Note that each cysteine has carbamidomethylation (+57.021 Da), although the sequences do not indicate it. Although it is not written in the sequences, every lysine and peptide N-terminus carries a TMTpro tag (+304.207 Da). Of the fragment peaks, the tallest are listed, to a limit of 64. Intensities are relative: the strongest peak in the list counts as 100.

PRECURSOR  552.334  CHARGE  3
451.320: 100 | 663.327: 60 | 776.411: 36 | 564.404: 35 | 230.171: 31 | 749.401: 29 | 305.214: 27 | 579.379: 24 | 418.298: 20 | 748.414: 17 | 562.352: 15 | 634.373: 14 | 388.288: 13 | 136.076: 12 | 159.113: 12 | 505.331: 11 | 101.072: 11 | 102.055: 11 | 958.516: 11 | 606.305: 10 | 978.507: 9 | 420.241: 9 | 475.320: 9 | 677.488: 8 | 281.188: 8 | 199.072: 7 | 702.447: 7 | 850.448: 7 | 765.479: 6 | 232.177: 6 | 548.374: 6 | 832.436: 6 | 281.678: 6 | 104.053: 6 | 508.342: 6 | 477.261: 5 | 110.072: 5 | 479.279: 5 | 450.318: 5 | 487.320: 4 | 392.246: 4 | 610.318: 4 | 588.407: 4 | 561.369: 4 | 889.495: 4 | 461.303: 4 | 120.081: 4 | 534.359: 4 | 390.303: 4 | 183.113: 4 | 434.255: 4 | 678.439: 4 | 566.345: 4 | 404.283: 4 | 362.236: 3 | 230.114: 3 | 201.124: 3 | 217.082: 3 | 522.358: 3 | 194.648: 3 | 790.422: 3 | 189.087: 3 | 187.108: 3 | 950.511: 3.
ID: LSEDTQIIK
Chance of being right: 99%
Could also be: n/a
Formula: C61[13C]14H129N13[15N]4O23
Monoisotopic mass: 1653.9798 Da
Cleavages seen: 8 of 8
Neutral mass: 1653.980 Da
Residues the ladder does not order: none
Peak identities: 101.07: imm. Q, 102.06: imm. E, 305.21: tag ion, 390.30: a1, 418.30: b1, 451.32: y1, 487.32: b2-H2O, 505.33: b2, 564.40: y2, 634.37: b3, 677.49: y3, 749.40: b4, 832.44: b5-H2O, 850.45: b5, 950.51: a6, 978.51: b6

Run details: Sample: Arabidopsis thaliana. Experimental condition: material: seedlings; medium: MS solid medium. Digestion: trypsin. Tandem mass spectra were obtained on Q Exactive HF by means of HCD fragmentation.